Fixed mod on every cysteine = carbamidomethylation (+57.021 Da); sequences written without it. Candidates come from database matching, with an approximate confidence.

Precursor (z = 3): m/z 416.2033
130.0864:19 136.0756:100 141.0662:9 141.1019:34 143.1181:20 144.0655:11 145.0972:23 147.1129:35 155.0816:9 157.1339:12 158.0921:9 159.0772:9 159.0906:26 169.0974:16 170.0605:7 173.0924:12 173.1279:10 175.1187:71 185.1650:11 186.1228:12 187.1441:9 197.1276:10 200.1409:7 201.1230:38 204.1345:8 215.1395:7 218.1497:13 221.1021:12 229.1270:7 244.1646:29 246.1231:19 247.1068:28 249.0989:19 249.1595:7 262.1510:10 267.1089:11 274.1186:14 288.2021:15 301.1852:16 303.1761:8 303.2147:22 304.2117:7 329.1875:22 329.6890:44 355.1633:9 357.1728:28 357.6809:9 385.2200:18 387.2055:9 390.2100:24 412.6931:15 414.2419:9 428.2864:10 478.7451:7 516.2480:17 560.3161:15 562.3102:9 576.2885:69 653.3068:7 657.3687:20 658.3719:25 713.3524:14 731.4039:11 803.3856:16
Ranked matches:
  QYIEHWQSR (prob. 0.99)
Chemical formula: C56H79N17O16; Explained intensity: 33%; Protein match: phospholipase D (Rmet_1890, Q1LM57); Position in protein: 175-183; Protein's organism: Cupriavidus metallidurans; Measured neutral mass: 1245.588 Da
Interpreted peaks:
- Y immonium, 136.0756
- y1-NH3, 158.0921
- W immonium, 159.0906
- y1, 175.1187
- y2, 262.1510
- b2-H2O, 274.1186
- b3-H2O, 387.2055
- y3, 390.2100
- y6-H2O 2+, 412.6931
- b4-H2O, 516.2480
- y4, 576.2885
- b5-H2O, 653.3068
- y5, 713.3524

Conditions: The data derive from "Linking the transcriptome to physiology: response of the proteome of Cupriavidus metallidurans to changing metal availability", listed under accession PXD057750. Taxonomy: Cupriavidus metallidurans CH34. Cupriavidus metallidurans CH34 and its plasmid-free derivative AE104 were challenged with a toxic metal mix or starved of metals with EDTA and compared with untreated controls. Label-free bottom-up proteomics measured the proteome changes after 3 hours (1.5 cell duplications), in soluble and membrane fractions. Recorded for this sample: medium: Tris-buffered mineral salt medium with sodium gluconate. Proteins were proteolysed with trypsin. Instrument: Orbitrap Exploris 480; fragmentation: HCD.